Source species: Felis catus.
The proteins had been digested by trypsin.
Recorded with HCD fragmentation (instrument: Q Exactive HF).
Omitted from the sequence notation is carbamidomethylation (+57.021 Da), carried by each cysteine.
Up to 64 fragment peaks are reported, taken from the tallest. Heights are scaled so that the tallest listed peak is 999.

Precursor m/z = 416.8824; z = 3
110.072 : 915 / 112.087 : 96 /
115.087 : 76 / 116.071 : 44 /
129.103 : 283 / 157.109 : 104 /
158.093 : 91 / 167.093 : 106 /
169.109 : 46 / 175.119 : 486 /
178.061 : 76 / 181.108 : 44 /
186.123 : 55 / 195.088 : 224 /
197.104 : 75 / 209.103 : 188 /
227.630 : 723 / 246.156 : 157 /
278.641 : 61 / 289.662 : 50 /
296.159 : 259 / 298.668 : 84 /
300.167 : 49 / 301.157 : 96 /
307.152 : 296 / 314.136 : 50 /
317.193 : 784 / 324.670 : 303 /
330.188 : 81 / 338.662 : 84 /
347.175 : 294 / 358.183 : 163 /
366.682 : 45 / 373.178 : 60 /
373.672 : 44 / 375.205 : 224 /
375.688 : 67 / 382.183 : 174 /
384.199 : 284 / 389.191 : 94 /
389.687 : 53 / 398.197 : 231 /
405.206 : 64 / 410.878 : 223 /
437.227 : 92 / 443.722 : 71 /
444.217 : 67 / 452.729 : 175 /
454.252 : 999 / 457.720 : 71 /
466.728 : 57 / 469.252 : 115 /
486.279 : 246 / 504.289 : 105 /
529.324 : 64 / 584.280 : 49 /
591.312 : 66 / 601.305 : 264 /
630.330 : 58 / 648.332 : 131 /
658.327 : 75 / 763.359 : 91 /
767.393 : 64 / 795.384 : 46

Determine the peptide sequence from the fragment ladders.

At charge 3+, a precursor m/z of 416.8824 gives a neutral mass of 1247.625 Da.

y ions, from the C-terminus, starting at water plus a proton (19.018):
y1 175.119: +156.101 = R
y2 246.156: +71.037 = A
y3 317.193: +71.037 = A
y4 454.252: +137.059 = H
y5 591.312: +137.060 = H
y6 648.332: +57.020 = G
y7 763.359: +115.027 = D
Final y -> MH+: 485.27 = an unassigned stretch

The b-ion series, read from the N-terminus, with a start of 1.007 (one proton):
b? 358.183: +357.176 = an unassigned stretch
b? 486.279: +128.096 = K
b? 601.305: +115.026 = D
b? 658.327: +57.022 = G
b? 795.384: +137.057 = H

Result: [gap 357.176]KDGHHAAR, incomplete where a mass is shown.

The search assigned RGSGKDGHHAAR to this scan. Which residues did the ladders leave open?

357.176 = RGSG (calculated 357.176)
The whole peptide comes to 1247.623 Da, against 1247.625 measured.

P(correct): 99%
Assignments: 454.252 -> y4 | 110.072 -> Imm-H | 317.193 -> y3 | 227.630 -> y4++ | 175.119 -> y1 | 324.670 -> y6++ | 601.305 -> b6 | 296.159 -> y5++ | 486.279 -> b5 | 398.197 -> b8++ | 195.088 -> int GH | 410.878 -> precursor-H2O+++ | 209.103 -> int HA | 382.183 -> y7++ | 358.183 -> b4 | 246.156 -> y2 | 648.332 -> y6 | 469.252 -> b5-NH3 | 167.093 -> int GH-CO | 157.109 -> y1-H2O | 112.087 -> Imm-R-NH3 | 389.191 -> b8-H2O++ | 437.227 -> y4-NH3 | 763.359 -> y7 | 158.093 -> y1-NH3 | 330.188 -> a4 | 197.104 -> b2-NH3 | 658.327 -> b7 | 457.720 -> b9-H2O++ | 591.312 -> y5 | 767.393 -> a8 | 373.178 -> y7-H2O++ | 630.330 -> a7 | 466.728 -> b9++ | 186.123 -> int GK | 389.687 -> b8-NH3++ | 584.280 -> b6-NH3 | 300.167 -> y3-NH3 | 795.384 -> b8 | 373.672 -> y7-NH3++ | 181.108 -> int HA-CO